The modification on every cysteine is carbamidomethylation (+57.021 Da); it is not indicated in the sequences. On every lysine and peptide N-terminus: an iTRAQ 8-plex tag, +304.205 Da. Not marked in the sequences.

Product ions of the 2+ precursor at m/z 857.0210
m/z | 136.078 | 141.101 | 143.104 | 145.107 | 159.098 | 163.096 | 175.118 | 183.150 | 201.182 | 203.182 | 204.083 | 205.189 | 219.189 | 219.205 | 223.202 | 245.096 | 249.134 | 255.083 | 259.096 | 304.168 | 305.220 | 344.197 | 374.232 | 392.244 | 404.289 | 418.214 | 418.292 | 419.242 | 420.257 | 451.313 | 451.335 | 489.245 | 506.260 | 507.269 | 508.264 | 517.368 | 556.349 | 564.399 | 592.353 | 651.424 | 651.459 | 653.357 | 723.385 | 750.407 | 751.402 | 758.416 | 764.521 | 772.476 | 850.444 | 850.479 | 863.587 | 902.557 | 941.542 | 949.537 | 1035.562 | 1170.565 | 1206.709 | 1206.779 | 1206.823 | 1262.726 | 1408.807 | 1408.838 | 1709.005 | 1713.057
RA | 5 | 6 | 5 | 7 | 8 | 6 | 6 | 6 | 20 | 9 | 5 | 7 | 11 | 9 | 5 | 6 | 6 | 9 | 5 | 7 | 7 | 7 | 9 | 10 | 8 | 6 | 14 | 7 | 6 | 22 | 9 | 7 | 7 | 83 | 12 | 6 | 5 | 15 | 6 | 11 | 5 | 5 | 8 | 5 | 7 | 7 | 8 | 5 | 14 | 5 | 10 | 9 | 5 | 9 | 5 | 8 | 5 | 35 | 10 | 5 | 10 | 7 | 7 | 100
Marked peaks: y(1) at 451.31 | y(2) at 564.40 | y(3) at 651.42 | y(4) at 764.52 | y(5) at 863.59 | y(8) at 1206.78 | b(1) at 392.24 | b(2) at 507.27 | b(4) at 751.40 | b(6) at 949.54 | b(9) at 1262.73 | internal PFV at 344.20 | internal PFVVL at 556.35
Call: SDPFVVLSLK 99%
Modifications: only the fixed ones
Chemical formula: C66[13C]14H133N17[15N]2O21
Theoretical neutral mass: 1712.0334 Da
Matched intensity: 32%
Bonds covered: 8 of 9
Neutral mass: 1712.027 Da
Order taken from the database: P3-F4

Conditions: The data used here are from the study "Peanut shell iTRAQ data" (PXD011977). Taxon: Arachis hypogaea. Conditions of this sample: run type: fraction series; material: shell; extract: high-pH reversed-phase peptide fraction; itraq channels: mixed treatment conditions. Enzymatic digestion was performed using trypsin. Which instrument? TripleTOF 5600.